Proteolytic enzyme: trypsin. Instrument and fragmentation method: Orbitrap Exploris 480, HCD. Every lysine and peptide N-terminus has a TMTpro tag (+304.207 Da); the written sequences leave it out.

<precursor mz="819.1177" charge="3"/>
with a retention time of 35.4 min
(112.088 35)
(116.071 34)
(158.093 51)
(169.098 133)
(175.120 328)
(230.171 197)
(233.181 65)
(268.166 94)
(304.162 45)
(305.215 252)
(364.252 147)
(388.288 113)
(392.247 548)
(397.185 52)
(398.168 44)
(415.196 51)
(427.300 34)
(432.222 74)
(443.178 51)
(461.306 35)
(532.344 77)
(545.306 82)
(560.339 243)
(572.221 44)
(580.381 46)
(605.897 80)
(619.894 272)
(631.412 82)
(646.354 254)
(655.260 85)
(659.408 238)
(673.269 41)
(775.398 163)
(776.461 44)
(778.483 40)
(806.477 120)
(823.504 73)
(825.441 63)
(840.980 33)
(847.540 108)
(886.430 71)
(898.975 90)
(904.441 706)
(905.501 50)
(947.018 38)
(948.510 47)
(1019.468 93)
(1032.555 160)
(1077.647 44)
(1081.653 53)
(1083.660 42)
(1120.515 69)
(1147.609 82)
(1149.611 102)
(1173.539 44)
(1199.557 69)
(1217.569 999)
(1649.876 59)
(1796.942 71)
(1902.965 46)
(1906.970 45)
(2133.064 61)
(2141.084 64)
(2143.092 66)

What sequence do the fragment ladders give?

The precursor at m/z 819.1177, charge 3+, has a neutral mass of 2454.331 Da.

y ladder as read from the C-terminus, with water plus a proton (19.018) as the base:
y1 175.120: +156.102 = R
y2 304.162: +129.042 = E
y3 432.222: +128.060 = Q
y4 545.306: +113.084 = L/I
y5 646.354: +101.048 = T
y6 775.398: +129.044 = E
y7 904.441: +129.043 = E
y8 1019.468: +115.027 = D
y9 1120.515: +101.047 = T
y10 1217.569: +97.054 = P
y11 1649.876: +432.307 = K(+304.21)
y12 1796.942: +147.066 = F
Step from the final y ion to the whole peptide (MH+): 658.40 = an unassigned stretch

We read the b series from the N-terminus, starting from a proton (1.007):
b1 392.247: +391.240 = S with the terminal +304.21
b3 560.339: +168.092 = maybe A + P; order not shown
b4 659.408: +99.069 = V
b5 806.477: +147.069 = F

Reading, N- to C-terminus: S[gap 168.092]VFKPTDEETLQER (unresolved stretches are given as masses). Mass does not tell L from I, so L stands for either.

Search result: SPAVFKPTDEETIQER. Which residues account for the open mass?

PA weighs 168.090, for the gap of 168.092.
Calculated mass 2454.325 Da; observed 2454.331 Da.

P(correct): 99%
Peak labels: {"immonium R-NH3": 112.088, "y1-NH3": 158.093, "PA internal": 169.098, "y1": 175.120, "PAV internal": 268.166, "y2": 304.162, "whole tag": 305.215, "a1": 364.252, "b1": 392.247, "y3-NH3": 415.196, "y3": 432.222, "PTDE internal": 443.178, "a2": 461.306, "a3": 532.344, "y4": 545.306, "b3": 560.339, "PTDEE internal": 572.221, "FK internal": 580.381, "b6++": 619.894, "a4": 631.412, "y5": 646.354, "b4": 659.408, "PTDEET internal": 673.269, "y6": 775.398, "b9++": 776.461, "a5": 778.483, "b5": 806.477, "y11++": 825.441, "b10++": 840.980, "PAVFK internal": 847.540, "y7-H2O": 886.430, "y12++": 898.975, "y7": 904.441, "b11++": 905.501, "b12-H2O++": 947.018, "y13++": 948.510, "y8": 1019.468, "y15++": 1032.555, "y9": 1120.515, "y10-H2O": 1199.557, "y10": 1217.569, "y11": 1649.876, "y12": 1796.942}